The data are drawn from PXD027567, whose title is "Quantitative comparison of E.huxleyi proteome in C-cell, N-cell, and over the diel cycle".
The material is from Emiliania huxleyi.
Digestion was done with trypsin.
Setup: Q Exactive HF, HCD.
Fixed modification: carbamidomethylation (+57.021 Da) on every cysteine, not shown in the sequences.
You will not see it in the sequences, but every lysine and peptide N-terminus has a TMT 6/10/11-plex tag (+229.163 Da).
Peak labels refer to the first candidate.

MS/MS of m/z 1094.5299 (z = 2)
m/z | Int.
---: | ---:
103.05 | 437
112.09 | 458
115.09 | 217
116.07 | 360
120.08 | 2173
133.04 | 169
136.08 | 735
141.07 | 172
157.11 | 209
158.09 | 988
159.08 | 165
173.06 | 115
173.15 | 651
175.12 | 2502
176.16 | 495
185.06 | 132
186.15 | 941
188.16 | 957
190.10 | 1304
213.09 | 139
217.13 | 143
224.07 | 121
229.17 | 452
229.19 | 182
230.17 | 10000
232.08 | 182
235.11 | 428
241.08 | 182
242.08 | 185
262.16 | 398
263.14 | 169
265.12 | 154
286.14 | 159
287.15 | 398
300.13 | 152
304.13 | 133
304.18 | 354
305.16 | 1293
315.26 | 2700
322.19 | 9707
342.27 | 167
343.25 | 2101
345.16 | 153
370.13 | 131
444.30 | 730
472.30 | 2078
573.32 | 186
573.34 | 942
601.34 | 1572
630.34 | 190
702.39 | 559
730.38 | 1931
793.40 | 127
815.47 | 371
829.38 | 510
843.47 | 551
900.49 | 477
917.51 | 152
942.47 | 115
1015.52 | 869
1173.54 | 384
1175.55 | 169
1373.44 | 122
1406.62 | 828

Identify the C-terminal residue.
Arginine, written R.

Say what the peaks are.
[(175.12, "y1+"), (322.19, "y2+"), (829.38, "y7+"), (942.47, "y8+"), (1173.54, "y10+"), (343.25, "b1+"), (472.30, "b2+"), (601.34, "b3+"), (730.38, "b4+"), (843.47, "b5+"), (900.49, "b6+"), (1015.52, "b7+"), (1175.55, "b8+"), (157.11, "y1-H2O+"), (158.09, "y1-NH3+"), (304.18, "y2-H2O+"), (305.16, "y2-NH3+"), (315.26, "a1+"), (444.30, "a2+"), (573.34, "a3+"), (702.39, "a4+"), (815.47, "a5+"), (141.07, "internal TG-H2O"), (159.08, "internal TG"), (173.06, "internal GD"), (232.08, "internal CA"), (265.12, "internal YT"), (286.14, "internal LGD"), (345.16, "internal CAI"), (112.09, "immonium R-NH3"), (120.08, "immonium F"), (133.04, "immonium C(cam)"), (136.08, "immonium Y"), (230.17, "intact tag")]

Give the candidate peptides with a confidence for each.
IEEELGDCAIYTGADFR (near certain, 99%)

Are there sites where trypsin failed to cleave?
No missed cleavages.

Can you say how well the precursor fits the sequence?
Calculated m/z: 1094.5251; error: +4.4 ppm.

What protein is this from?
phosphopyruvate hydratase (EMIHUDRAFT_420746, R1DW82), residues 479 to 495; number of other genes with the same peptide: 1.

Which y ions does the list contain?
y1, y2, y7, y8 and y10.